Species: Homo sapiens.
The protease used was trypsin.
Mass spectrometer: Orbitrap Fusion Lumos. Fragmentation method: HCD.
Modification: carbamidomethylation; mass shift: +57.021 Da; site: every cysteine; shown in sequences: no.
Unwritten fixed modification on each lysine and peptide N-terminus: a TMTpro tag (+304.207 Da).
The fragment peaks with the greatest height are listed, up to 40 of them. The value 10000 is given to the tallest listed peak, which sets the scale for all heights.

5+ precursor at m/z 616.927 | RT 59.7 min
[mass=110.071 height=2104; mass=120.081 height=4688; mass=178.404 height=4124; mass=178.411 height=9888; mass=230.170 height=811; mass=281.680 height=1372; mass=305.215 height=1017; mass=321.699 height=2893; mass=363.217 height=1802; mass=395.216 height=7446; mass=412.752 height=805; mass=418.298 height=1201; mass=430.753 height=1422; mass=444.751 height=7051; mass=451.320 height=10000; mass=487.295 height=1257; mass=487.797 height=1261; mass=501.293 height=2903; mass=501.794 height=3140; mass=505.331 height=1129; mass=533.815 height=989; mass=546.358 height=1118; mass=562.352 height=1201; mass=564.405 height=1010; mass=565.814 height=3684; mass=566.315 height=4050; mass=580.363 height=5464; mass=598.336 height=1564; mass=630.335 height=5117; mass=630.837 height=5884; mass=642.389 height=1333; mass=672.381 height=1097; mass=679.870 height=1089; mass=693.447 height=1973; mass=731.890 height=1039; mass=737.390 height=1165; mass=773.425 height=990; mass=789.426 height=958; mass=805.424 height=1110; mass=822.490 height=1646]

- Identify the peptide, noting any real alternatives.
  1. ISHM[Oxidation]VIEEVNFM[Oxidation]QNHLEIEK: confident, 99%

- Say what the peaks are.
  110.07	Imm-H
120.08	Imm-F
281.68	y(2)-H2O^2+
305.22	cleaved tag
321.70	b(3)^2+
395.22	b(4)^2+
418.30	b(1)
444.75	b(5)^2+
451.32	y(1)
501.29	b(6)^2+
501.79	b(6)^2+ iso1
505.33	b(2)
562.35	y(2)-H2O
565.81	b(7)^2+
566.32	b(7)^2+ iso1
580.36	y(2)
630.34	b(8)^2+
630.84	b(8)^2+ iso1
642.39	b(3)
679.87	b(9)^2+
693.45	y(3)
789.43	b(4)
822.49	y(4)

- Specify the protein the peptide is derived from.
  Shootin-1 (SHTN1, A0MZ66), residues 58 to 77.

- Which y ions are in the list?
  y1, y2, y3 and y4.

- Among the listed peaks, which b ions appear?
  b1, b2, b3, b4, b5, b6, b7, b8 and b9.